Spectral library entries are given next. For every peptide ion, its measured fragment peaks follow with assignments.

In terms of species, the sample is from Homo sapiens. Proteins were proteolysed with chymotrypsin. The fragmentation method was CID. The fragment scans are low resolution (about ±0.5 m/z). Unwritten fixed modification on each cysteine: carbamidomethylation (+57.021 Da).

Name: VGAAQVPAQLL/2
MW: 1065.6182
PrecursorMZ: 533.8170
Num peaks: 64
245.2 10 y2
263.2 6
297.2 10
299.2 2 b4
350.2 17
351.1 3
357.2 5
373.2 3 y3
382.3 3
410.2 15 b5-NH3
411.5 10
412.3 2
427.2 18 b5
428.3 2 b5 M+1
438.3 2
442.8 2
444.2 2
451.8 4
454.4 5
460.2 2
468.4 100
478.3 5
488.2 12
489.2 4
498.4 2
509.3 17 b6-NH3
510.3 6 b6-NH3 M+1
516.3 8
518.9 2
523.3 2 y5-H2O
524.8 36 prec-H2O++
525.5 16
526.3 94 b6
527.3 12 b6 M+1
541.3 80 y5
542.3 14 y5 M+1
579.3 13
580.2 3
589.3 6
623.4 2
634.7 5
640.4 23 y6
641.4 4 y6 M+1
667.7 16
684.3 2
685.6 2
694.3 4 b8
699.4 3
700.4 2
709.3 2
710.4 4
717.3 17
718.3 3
735.2 3
768.4 4 y7
804.3 8
805.3 3
822.5 46 b9
823.4 12 b9 M+1
838.4 2
839.5 2
840.5 2
935.5 18 b10
936.5 5 b10 M+1
ID confidence: 99%

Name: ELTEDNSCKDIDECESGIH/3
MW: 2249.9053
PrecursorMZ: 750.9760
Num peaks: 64
326.2 14 y3
351.8 6
413.2 18 y4
437.2 7
455.3 6 b4-H2O
473.8 15 y8++
524.2 8 y5-H2O
530.4 7
542.3 19 y5
570.3 10 b5-H2O
578.9 15 y10-H2O++
579.7 6
587.9 26 y10++ or b10-H2O++
596.9 9 b10++
621.5 8
630.5 17
639.5 16
644.6 16
651.8 6 y11++
653.5 10 b11++
664.6 12
670.5 33 y17+++
684.3 8
693.5 11
702.2 55 y6 or b6
703.3 17
710.9 18 b12++
727.6 6
732.0 14 y12++
732.9 13
733.6 31
739.3 63
766.3 8 b13-H2O++ or y13-H2O++
767.0 10
771.3 7 b7-H2O
775.5 26 y13++ or b13++
823.6 7
831.4 29 y7
832.5 35 y14++
833.4 11
855.5 6 b14++
881.1 8 y15-H2O++
890.1 38 y15++
890.9 12
902.3 6
920.1 9 b15++
928.4 7 y8-H2O
945.7 10
946.4 100 y8
947.4 38 y8 M+1
948.4 11
954.6 35 y16++
955.5 11
963.7 7 b16++
1005.2 81 y17++
1005.9 20
1039.6 6 b18-H2O++
1048.7 8 b18++
1059.5 6
1174.5 40 y10
1175.5 20 y10 M+1
1192.5 6 b10
1287.6 15 b11-H2O
1288.6 11 b11-H2O M+1
ID confidence: 99%